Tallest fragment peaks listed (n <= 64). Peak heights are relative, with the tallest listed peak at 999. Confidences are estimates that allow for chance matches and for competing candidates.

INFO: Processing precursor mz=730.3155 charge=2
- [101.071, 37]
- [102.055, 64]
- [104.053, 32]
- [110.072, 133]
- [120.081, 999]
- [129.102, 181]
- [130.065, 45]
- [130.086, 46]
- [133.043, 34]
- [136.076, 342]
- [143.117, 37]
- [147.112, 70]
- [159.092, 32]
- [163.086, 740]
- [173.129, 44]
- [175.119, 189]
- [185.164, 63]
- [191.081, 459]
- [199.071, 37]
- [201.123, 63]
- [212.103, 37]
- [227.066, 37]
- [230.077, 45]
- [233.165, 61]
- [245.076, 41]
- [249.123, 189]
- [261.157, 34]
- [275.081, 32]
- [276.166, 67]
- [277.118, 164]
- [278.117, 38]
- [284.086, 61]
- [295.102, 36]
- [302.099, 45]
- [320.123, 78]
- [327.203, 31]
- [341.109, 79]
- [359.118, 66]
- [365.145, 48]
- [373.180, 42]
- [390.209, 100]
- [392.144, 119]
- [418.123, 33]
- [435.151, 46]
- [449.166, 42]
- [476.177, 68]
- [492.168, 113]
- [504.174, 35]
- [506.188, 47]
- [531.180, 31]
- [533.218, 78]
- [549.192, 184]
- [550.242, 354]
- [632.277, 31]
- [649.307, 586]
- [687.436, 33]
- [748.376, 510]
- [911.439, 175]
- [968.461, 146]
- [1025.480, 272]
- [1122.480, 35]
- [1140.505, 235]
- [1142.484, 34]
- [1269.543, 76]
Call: [+43.0058]-FEDGGYVVC[+57.0215]NTR
Estimated confidence: 0.99
Next best: none found
Molecular formula: C61H90N18O22S
Cleavages seen: 11 of 11
Residues the ladder does not order: none
Interpreted peaks:
- [101.071, 37] = none
- [102.055, 64] = immonium E
- [104.053, 32] = none
- [110.072, 133] = none
- [120.081, 999] = immonium F
- [129.102, 181] = none
- [130.065, 45] = none
- [130.086, 46] = none
- [133.043, 34] = immonium C(cam)
- [136.076, 342] = immonium Y
- [143.117, 37] = none
- [147.112, 70] = none
- [159.092, 32] = none
- [163.086, 740] = a1
- [173.129, 44] = none
- [175.119, 189] = y1
- [185.164, 63] = none
- [191.081, 459] = b1
- [199.071, 37] = none
- [201.123, 63] = none
- [212.103, 37] = none
- [227.066, 37] = internal-ED-H2O
- [230.077, 45] = internal-DGG
- [233.165, 61] = none
- [245.076, 41] = internal-ED
- [249.123, 189] = none
- [261.157, 34] = none
- [275.081, 32] = internal-C[+57.0215]N
- [276.166, 67] = y2
- [277.118, 164] = none
- [278.117, 38] = none
- [284.086, 61] = internal-EDG-H2O
- [295.102, 36] = none
- [302.099, 45] = internal-EDG
- [320.123, 78] = b2
- [327.203, 31] = none
- [341.109, 79] = none
- [359.118, 66] = internal-EDGG
- [365.145, 48] = none
- [373.180, 42] = y3-NH3
- [390.209, 100] = y3
- [392.144, 119] = none
- [418.123, 33] = none
- [435.151, 46] = b3
- [449.166, 42] = none
- [476.177, 68] = none
- [492.168, 113] = b4
- [504.174, 35] = none
- [506.188, 47] = none
- [531.180, 31] = b5-H2O
- [533.218, 78] = none
- [549.192, 184] = b5
- [550.242, 354] = y4
- [632.277, 31] = y5-NH3
- [649.307, 586] = y5
- [687.436, 33] = none
- [748.376, 510] = y6
- [911.439, 175] = y7
- [968.461, 146] = y8
- [1025.480, 272] = y9
- [1122.480, 35] = none
- [1140.505, 235] = y10
- [1142.484, 34] = none
- [1269.543, 76] = y11

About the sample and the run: Source organism: Homo sapiens. Sample details: material: lung tissue; clinical group: lung squamous cell carcinoma tumor; method: label-free LC-MS/MS, Q Exactive, basic reversed-phase fractionation; fraction: bRPLC fraction 06. Digestion was done with trypsin. Spectra were acquired by HCD fragmentation.